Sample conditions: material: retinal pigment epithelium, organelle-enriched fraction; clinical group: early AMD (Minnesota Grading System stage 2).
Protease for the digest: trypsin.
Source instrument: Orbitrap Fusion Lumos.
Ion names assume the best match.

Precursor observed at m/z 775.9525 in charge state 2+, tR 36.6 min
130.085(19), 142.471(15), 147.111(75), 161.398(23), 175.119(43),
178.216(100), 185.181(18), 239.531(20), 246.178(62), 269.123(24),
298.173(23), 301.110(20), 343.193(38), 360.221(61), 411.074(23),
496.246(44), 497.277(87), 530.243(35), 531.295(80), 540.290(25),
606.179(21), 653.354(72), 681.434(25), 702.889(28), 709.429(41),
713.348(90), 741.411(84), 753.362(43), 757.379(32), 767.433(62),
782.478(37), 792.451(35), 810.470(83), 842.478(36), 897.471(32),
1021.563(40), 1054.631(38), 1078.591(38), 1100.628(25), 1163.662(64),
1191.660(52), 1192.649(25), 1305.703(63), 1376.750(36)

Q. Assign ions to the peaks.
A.
- y1, 147.11
- y2, 246.18
- y3, 360.22
- y7, 741.41
- y8, 842.48
- y10, 1054.63
- b4, 497.28
- b6, 709.43
- b7, 810.47
- b9, 1021.56
- b10, 1078.59
- b11, 1191.66
- b12, 1305.70
- b12++, 653.35
- b13++, 702.89
- y1-NH3, 130.09
- y3-NH3, 343.19
- y13-H2O, 1376.75
- b7-H2O, 792.45
- b10-NH3++, 531.30
- a6, 681.43
- a7, 782.48
- prec-NH3++, 767.43
- int(PNG), 269.12
- int(VTP), 298.17
- int(PNGLN), 496.25

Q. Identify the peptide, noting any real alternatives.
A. RKPDIVTPNGLNVK
Estimated confidence: firm, 99%

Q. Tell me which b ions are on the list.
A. b4, b6, b7, b9, b10, b11, b12 and b13.